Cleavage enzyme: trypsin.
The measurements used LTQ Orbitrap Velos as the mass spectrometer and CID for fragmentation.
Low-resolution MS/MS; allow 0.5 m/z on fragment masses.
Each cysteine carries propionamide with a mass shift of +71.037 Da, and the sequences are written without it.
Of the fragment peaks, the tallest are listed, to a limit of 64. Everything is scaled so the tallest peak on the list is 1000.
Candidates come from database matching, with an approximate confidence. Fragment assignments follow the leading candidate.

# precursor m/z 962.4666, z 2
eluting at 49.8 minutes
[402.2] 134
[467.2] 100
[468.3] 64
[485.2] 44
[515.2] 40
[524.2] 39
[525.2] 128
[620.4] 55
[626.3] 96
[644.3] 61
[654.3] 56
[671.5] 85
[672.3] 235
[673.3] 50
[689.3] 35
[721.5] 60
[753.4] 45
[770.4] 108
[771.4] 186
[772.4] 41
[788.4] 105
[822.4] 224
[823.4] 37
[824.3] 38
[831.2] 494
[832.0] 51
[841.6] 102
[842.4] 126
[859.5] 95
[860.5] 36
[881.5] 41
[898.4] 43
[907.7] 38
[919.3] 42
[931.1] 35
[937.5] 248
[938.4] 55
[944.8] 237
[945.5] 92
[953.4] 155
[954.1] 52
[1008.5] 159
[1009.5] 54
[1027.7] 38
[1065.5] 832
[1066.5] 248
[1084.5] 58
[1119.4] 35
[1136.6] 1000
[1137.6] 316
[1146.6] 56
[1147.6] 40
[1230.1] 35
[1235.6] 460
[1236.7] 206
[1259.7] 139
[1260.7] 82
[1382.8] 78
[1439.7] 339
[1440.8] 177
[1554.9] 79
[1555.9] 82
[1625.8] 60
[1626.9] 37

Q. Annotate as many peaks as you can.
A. 1136.6 -> y12+, 1065.5 -> y11+, 1235.6 -> y13+, 1439.7 -> y15+, 1137.6 -> y12+ iso1, 937.5 -> y9+, 1066.5 -> y11+ iso1, 672.3 -> b7-NH3+, 822.4 -> y8+, 1236.7 -> y13+ iso1, 771.4 -> b8-NH3+, 1440.8 -> y15+ iso1, 1008.5 -> y10+, 953.4 -> precursor-H2O++, 525.2 -> b6-NH3+, 842.4 -> b9-NH3+, 770.4 -> b8-H2O+, 788.4 -> b8+, 841.6 -> b9-H2O+, 467.2 -> b5-H2O+, 859.5 -> b9+, 671.5 -> b7-H2O+, 1382.8 -> y14+, 1625.8 -> y17+, 721.5 -> y7+, 1084.5 -> b12-H2O+, 938.4 -> y9+ iso1, 620.4 -> y6+, 1009.5 -> y10+ iso1, 673.3 -> b7-NH3+ iso1, 485.2 -> b5+, 772.4 -> b8-NH3+ iso1, 524.2 -> b6-H2O+, 823.4 -> y8+ iso1, 1626.9 -> y17+ iso1, 860.5 -> b9+ iso1, 689.3 -> b7+, 1119.4 -> y12-NH3+

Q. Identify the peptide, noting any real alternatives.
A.
1. QGLADGFVAGADTTTSDVAK (confidence 0.99)